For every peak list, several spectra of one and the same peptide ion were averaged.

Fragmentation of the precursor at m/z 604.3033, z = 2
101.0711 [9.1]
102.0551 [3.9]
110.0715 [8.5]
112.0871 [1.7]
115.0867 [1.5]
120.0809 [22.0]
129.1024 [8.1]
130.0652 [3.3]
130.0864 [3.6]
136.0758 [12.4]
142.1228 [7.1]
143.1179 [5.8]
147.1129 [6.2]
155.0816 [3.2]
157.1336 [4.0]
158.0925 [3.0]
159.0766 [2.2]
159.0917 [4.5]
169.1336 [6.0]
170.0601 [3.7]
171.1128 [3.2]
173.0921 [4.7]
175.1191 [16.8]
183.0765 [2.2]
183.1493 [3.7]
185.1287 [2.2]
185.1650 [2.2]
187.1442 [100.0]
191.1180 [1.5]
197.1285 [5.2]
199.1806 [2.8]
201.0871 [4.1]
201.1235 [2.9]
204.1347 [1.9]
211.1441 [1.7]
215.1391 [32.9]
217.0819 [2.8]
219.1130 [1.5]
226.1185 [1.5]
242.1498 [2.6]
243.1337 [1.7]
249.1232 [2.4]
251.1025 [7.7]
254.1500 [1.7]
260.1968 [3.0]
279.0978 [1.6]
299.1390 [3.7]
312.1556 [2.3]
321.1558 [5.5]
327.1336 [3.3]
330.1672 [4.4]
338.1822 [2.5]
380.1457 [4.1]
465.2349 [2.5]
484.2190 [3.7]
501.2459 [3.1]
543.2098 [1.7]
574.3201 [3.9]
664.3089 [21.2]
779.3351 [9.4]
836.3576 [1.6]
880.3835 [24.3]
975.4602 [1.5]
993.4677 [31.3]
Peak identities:
a2 187.14
b2 215.14
y7 993.47
y6 880.38
y4 664.31
y1 175.12
Imm-Y 136.08
y5 779.34
internal DY-CO 251.10
y2-NH3 321.16
b2-H2O 197.13
internal ITD 330.17
internal TDY 380.15
y3-NH3 484.22
internal YY-CO 299.14
internal YY 327.13
y3 501.25
y1-NH3 158.09
internal TD 217.08
y2 338.18
internal ITD-H2O 312.16
Imm-R-NH3 112.09
internal TDYY 543.21
internal DY 279.10
y7-H2O 975.46
Sequence: TIITDYYYR
ID confidence: very strong, 99%
Modifications: none
Intensity explained: 66%
Bonds covered: 7 of 8
Taxon: Escherichia coli
Stretches of unproven order: T1-I2

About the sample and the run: Sample source (organism): Escherichia coli. For these spectra the fragmentation method was HCD.